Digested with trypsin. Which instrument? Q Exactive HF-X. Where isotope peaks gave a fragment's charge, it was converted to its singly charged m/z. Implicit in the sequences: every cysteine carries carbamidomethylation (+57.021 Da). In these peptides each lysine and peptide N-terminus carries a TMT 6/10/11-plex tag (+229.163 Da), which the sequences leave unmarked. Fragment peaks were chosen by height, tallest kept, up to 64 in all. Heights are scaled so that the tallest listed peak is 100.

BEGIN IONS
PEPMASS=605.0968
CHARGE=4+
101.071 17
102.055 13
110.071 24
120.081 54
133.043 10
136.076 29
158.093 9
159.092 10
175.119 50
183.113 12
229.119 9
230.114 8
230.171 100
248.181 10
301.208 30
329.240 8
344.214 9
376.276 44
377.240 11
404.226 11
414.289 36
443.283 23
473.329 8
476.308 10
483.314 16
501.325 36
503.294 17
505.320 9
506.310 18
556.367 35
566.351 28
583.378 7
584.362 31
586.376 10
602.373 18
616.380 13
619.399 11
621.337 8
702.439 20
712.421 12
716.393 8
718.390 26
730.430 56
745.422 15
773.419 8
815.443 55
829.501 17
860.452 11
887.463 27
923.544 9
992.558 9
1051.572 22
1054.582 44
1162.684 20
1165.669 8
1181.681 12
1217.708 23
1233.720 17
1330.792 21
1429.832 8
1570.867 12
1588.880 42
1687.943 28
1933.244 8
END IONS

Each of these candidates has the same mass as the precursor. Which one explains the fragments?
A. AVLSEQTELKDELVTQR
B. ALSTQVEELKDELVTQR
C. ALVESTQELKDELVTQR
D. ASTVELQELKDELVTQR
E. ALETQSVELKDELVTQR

Answer: B

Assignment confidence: high, 99%
Fragment assignments:
101.071: imm. Q
102.055: imm. E
158.093: y1-NH3
175.119: y1
230.171: tag ion
301.208: b1
404.226: y3
414.289: b2
473.329: a3
483.314: b3-H2O
501.325: b3
503.294: y4
584.362: b4-H2O
586.376: internal-LKD
602.373: b4
616.380: y5
702.439: a5
712.421: b5-H2O
730.430: b5
745.422: y6
829.501: b6
860.452: y7
1217.708: y8
1330.792: y9
1570.867: y11-H2O
1588.880: y11
1687.943: y12